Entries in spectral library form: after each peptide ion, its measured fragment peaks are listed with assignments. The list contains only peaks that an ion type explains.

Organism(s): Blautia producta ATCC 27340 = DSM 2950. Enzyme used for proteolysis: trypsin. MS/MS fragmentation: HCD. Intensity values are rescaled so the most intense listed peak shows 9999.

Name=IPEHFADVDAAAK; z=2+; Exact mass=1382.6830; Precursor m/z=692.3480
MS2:
[102.054,5616] <immonium E>
[110.071,4805] <immonium H>
[120.080,3429] <immonium F>
[129.101,6970] <y1-H2O>
[130.085,2202] <y1-NH3>
[147.112,4441] <y1>
[183.147,2054] <a2>
[201.122,9999] <y2-NH3>
[218.150,1997] <y2>
[360.221,2366] <y4>
[477.240,1748] <b4>
[522.756,4574] <y10++>
[624.297,1340] <b5>
[635.798,8065] <y12++>
[760.372,3529] <y8>
[907.446,5830] <y9>
[1024.466,2344] <b9>
[1173.536,1833] <y11>
END
Probability: 0.99